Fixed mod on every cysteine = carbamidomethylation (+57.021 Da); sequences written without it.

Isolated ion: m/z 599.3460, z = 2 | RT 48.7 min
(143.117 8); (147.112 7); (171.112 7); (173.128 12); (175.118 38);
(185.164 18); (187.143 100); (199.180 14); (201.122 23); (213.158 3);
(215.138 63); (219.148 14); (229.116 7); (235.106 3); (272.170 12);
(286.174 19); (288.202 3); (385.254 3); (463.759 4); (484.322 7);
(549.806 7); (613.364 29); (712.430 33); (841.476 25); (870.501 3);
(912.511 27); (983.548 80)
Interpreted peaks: y1 (175.118) | y2 (272.170) | y3 (385.254) | y4 (484.322) | y5 (613.364) | y6 (712.430) | y7 (841.476) | y8 (912.511) | y9 (983.548) | b2 (215.138) | b3 (286.174) | a2 (187.143) | internal VL-CO (185.164) | internal EV-CO (201.122) | internal VL (213.158) | internal EV (229.116)
Candidate: TLAAEVEVLPR - firm, 99%
Precursor error: +0.8 ppm | Share of listed intensity explained: 86% | Stretches of unproven order: T1-L2

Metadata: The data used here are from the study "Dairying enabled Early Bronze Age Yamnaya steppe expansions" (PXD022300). Experimental condition: organism: Homo sapiens; material: dental calculus (ancient). Peptides were generated by digestion with trypsin. Mass spectrometer used: Q Exactive HF.